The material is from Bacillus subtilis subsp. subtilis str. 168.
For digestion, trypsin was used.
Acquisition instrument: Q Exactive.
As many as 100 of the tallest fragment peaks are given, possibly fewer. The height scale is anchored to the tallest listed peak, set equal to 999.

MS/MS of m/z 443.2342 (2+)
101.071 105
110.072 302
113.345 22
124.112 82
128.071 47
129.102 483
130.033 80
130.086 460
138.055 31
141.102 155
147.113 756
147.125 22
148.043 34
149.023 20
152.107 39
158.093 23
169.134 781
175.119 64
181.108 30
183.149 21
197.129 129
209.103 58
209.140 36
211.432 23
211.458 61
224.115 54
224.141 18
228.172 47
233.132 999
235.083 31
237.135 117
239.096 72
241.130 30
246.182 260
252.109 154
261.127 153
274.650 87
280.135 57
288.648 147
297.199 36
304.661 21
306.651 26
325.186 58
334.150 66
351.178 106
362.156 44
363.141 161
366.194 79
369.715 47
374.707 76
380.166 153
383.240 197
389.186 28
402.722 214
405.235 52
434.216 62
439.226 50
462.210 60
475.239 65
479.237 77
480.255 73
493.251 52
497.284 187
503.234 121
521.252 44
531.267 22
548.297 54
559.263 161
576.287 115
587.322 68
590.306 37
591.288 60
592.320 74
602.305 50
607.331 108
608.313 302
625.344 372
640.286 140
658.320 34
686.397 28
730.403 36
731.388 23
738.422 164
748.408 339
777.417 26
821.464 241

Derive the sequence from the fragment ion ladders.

The precursor m/z of 443.2342 at charge 2+ translates to a neutral mass of 884.454 Da.

In the y series, reading runs from the C-terminus and begins at water plus a proton (19.018):
y1 147.113: +128.095 = K
y2 246.182: +99.069 = V
y3 383.240: +137.058 = H
y4 497.284: +114.044 = N
y5 625.344: +128.060 = Q
y6 738.422: +113.078 = L/I
Whole peptide (MH+) minus the last y ion: 147.04 = M(+15.99)

b ions: N-terminus first, starting mass one proton (1.007):
b2 261.127: +260.120 = a gap that may be L/I + M(+15.99), or P + Y (this step gives no order)
b3 389.186: +128.059 = Q
b4 503.234: +114.048 = N
b5 640.286: +137.052 = H
Remainder from the last b ion to MH+ minus water: 227.16 = a gap that may be K + V (this step gives no order)

Sequence matched: M(+15.99)LQNHVK (theoretical mass 884.454 Da). Note that the steps do not separate L from I.

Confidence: 99%
Annotation: 147.113 y1+; 246.182 y2+; 383.240 y3+; 497.284 y4+; 625.344 y5+; 738.422 y6+; 369.715 y6++; 261.127 b2+; 389.186 b3+; 503.234 b4+; 640.286 b5+; 129.102 y1-H2O+; 130.086 y1-NH3+; 228.172 y2-H2O+; 480.255 y4-NH3+; 608.313 y5-NH3+; 304.661 y5-NH3++; 197.129 b2-CH4SO+; 325.186 b3-CH4SO+; 576.287 b5-CH4SO+; 233.132 a2+; 209.140 int(HV-CO); 224.115 int(NH-CO); 237.135 int(HV); 252.109 int(NH); 351.178 int(NHV); 380.166 int(QNH); 479.237 int(QNHV); 493.251 int(LQNH); 101.071 Q immonium; 110.072 H immonium